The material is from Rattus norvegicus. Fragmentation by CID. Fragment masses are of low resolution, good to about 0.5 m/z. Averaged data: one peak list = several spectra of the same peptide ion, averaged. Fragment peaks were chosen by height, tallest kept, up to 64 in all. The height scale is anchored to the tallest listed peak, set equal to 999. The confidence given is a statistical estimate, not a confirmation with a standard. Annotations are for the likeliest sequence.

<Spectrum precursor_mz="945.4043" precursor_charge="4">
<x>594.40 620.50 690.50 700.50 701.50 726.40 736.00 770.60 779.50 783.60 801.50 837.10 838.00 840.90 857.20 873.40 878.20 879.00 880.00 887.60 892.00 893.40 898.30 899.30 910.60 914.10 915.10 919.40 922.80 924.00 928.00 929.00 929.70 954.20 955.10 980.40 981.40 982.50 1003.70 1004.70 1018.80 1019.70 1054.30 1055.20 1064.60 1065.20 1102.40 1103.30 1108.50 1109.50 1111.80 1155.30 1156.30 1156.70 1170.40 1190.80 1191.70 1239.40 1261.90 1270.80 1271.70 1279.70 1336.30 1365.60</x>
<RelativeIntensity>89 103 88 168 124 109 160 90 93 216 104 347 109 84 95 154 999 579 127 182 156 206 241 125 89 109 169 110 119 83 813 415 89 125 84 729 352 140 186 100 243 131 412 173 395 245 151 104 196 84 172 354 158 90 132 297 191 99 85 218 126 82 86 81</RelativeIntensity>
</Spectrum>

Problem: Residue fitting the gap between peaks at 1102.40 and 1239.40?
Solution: The gap comes to 137.00. The residue that fits is histidine (H), residue mass 137.06.

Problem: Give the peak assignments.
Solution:
594.40 y4
980.40 y7
1108.50 y8
1365.60 y11
954.20 y16(2+)
1003.70 y17(2+)
1054.30 y18(2+)
1111.80 y19(2+)
1155.30 y20(2+)
1190.80 y21(2+)
1064.60 y28(3+)
726.40 b6
898.30 b8
1102.40 b10
1239.40 b11
620.50 b11(2+)
779.50 b14(2+)
837.10 b15(2+)
887.60 b16(2+)
1279.70 b24(2+)
1336.30 b25(2+)
700.50 b12(2+) or b19(3+)
928.00 b17-H2O(2+) or b26-H2O(3+)
899.30 b8 13C
981.40 y7 13C
1103.30 b10 13C
1109.50 y8 13C

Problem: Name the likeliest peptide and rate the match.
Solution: C(pyrocam)QPGYHGDGFHC(cam)ASDTVPEDSISGLKPC(cam)EYQQR
Certainty: confident

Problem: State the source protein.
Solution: Nidogen-2 (Nid2, B5DFC9), residues 934 to 966.

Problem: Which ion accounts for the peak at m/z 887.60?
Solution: The m/z 887.60 peak is b16(2+), meaning the first 16 residues (CQPGYHGDGFHCASDT), charge 2+.

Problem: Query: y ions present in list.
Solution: y4, y7, y8, y11, y16, y17, y18, y19, y20, y21 and y28.

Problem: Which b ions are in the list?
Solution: b6, b8, b10, b11, b14, b15, b16, b24 and b25.